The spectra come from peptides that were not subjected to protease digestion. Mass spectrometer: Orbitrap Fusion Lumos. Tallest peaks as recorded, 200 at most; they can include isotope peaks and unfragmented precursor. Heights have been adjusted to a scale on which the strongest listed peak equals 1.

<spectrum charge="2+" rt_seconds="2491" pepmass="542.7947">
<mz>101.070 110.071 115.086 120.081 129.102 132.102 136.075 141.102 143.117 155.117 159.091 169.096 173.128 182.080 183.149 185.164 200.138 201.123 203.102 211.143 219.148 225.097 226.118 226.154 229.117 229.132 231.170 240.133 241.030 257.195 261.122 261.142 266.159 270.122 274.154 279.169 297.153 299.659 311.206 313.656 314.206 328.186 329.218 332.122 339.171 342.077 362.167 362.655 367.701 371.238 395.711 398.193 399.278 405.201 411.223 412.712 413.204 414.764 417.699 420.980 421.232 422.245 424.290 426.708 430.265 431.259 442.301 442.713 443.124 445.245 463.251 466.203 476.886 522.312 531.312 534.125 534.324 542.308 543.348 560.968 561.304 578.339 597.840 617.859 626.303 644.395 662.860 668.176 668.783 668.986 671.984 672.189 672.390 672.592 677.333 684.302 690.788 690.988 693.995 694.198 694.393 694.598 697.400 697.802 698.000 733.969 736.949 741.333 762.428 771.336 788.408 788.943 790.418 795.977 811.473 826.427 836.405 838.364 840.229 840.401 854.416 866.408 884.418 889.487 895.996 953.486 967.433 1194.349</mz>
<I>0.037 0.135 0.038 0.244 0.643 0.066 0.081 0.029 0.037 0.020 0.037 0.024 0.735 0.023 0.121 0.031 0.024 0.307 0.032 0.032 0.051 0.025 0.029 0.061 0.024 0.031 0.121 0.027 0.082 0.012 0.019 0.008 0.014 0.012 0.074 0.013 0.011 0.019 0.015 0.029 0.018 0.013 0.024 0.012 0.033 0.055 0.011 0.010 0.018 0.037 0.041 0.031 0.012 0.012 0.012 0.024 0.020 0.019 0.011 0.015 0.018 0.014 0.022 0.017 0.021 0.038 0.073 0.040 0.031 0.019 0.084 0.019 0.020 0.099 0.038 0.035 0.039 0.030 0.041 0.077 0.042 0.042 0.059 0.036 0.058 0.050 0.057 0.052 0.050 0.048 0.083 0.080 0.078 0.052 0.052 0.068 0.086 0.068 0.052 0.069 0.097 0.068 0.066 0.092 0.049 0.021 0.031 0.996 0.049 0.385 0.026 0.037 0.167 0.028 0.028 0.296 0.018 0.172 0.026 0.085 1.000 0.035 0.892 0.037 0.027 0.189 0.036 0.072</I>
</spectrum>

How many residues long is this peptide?
9 residues.

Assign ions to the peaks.
immonium H 110.071 | y1 132.102 | y2 231.170 | b5++ 313.656 | int. VDI 328.186 | b6-H2O++ 362.167 | b6-NH3++ 362.655 | int. HNVD 466.203 | b5 626.303 | y6 672.390 | b6-CH4SO 677.333 | b6 741.333 | b7-CH4SO 790.418 | a7 826.427 | b7-H2O 836.405 | b7 854.416 | b8-CH4SO 889.487 | b8 953.486

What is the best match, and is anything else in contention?
- KM[Oxidation]HNVDIVL: 98%

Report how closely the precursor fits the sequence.
That is an error of +0.2 ppm, since the calculated m/z is 542.7946.

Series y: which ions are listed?
y1, y2 and y6.

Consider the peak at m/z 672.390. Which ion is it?
For m/z 672.390, the assignment is y6: the last 6 residues (NVDIVL), charge 1+.

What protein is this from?
Abnormal spindle-like microcephaly-associated protein (ASPM, Q8IZT6, Homo sapiens), residues 1005 to 1013.